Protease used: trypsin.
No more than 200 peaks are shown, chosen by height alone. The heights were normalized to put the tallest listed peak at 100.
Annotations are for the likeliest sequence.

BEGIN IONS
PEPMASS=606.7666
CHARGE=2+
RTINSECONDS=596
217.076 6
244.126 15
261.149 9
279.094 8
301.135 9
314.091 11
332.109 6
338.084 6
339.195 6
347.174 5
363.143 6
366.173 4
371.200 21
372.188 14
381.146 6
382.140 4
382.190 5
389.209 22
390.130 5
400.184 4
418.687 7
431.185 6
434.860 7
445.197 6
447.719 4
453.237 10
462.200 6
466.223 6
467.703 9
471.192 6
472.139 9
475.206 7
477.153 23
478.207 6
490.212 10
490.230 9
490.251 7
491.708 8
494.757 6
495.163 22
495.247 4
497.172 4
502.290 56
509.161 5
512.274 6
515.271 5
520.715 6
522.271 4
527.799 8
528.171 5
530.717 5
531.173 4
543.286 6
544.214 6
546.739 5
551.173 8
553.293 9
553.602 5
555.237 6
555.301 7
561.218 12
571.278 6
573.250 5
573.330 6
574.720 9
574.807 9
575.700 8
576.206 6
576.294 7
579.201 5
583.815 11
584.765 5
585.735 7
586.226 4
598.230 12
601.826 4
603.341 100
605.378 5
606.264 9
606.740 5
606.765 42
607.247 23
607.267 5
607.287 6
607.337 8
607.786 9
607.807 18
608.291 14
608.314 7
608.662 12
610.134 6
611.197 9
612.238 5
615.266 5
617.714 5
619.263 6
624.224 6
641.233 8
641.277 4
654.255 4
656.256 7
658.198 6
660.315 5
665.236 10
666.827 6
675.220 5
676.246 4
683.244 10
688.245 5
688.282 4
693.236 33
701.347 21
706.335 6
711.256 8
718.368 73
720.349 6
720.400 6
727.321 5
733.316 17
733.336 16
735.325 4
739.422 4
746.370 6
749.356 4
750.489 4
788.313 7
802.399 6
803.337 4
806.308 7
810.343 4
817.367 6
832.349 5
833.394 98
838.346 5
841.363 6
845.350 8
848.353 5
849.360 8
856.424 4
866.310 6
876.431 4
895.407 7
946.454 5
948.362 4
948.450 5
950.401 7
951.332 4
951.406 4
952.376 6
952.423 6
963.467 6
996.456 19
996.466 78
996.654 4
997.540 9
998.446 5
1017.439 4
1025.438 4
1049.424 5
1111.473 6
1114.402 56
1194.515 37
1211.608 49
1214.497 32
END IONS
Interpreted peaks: y2 = 261.15, y3 = 389.21, y4 = 502.29, y5 = 603.34, y6 = 718.37, y7 = 833.39, y8 = 996.47, y9 = 1111.47, b2 = 217.08, b4 = 495.16, b6 = 711.26, b8 = 952.38, y2-NH3 = 244.13, y3-H2O = 371.20, y3-NH3 = 372.19, y6-NH3 = 701.35, y8-NH3(2+) = 490.23, b4-H2O = 477.15, b6-H2O = 693.24, b7-H2O = 806.31, a6 = 683.24, p(2+) = 606.77, internal-DY = 279.09, p(2+) M+1 = 607.27
Possible peptides:
1) TDYDDTIQNK	high
PTMs: none
Chemical formula: C50H77N13O22
Calculated mass: 1211.5306 Da
Error: -9.9 ppm
Intensity explained: 39%
Observed mass: 1211.519 Da
Termini: one end was not made by the enzyme
Order taken from the database: N9-K10